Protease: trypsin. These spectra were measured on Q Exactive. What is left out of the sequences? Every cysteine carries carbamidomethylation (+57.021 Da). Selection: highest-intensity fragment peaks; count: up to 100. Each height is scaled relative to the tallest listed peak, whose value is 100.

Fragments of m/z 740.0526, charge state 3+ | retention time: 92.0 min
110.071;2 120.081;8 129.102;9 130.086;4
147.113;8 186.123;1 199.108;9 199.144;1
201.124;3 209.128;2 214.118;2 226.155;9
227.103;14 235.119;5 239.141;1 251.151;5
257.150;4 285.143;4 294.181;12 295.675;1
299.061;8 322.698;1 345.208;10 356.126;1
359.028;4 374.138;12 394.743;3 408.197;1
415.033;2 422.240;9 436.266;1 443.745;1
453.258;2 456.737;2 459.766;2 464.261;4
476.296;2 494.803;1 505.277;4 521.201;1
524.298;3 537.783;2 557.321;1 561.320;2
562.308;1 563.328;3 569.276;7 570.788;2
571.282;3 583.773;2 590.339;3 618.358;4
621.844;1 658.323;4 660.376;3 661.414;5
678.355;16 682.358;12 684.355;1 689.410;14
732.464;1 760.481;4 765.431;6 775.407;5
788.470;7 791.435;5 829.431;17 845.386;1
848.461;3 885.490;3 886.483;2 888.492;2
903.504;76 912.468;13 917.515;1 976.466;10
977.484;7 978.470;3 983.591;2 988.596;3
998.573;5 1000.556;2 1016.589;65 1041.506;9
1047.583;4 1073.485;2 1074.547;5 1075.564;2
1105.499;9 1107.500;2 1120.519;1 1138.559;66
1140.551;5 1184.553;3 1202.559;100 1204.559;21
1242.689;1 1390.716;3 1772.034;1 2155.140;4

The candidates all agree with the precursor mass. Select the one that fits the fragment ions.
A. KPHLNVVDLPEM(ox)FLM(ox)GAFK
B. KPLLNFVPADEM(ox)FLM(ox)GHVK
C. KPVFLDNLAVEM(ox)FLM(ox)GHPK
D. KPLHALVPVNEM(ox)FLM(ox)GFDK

Best fit: A
b and y ions that find a matching peak: 24 for A, 2 for B, 4 for C and 3 for D.

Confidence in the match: 99%
Explained peaks:
* 110.071 = immonium H
* 120.081 = immonium F
* 129.102 = y1-H2O
* 130.086 = y1-NH3
* 147.113 = y1
* 186.123 = internal-NV-CO
* 199.108 = internal-PE-CO
* 199.144 = internal-VV
* 209.128 = b2-NH3
* 214.118 = internal-NV
* 226.155 = b2
* 227.103 = internal-PE
* 235.119 = internal-PH
* 251.151 = internal-HL
* 285.143 = y5++
* 294.181 = y2
* 295.675 = b5++
* 345.208 = b6++
* 356.126 = internal-PEM(ox)-H2O
* 374.138 = internal-PEM(ox)
* 394.743 = b7++
* 408.197 = internal-M(ox)FL
* 422.240 = y4
* 443.745 = b8-NH3++
* 464.261 = internal-HLNV
* 476.296 = b4
* 505.277 = y5-CH4SO
* 557.321 = b10++
* 569.276 = y5
* 590.339 = b5
* 618.358 = y6-CH4SO
* 621.844 = b11++
* 658.323 = y11++
* 661.414 = a6
* 682.358 = y6
* 689.410 = b6
* 760.481 = a7
* 765.431 = y7-CH4SO
* 788.470 = b7
* 829.431 = y7
* 885.490 = b8-H2O
* 886.483 = b8-NH3
* 903.504 = b8
* 912.468 = y8-CH4SO
* 976.466 = y8
* 988.596 = a9
* 998.573 = b9-H2O
* 1016.589 = b9
* 1041.506 = y9-CH4SO
* 1105.499 = y9
* 1138.559 = y10-CH4SO
* 1184.553 = y10-H2O
* 1202.559 = y10
* 1242.689 = b11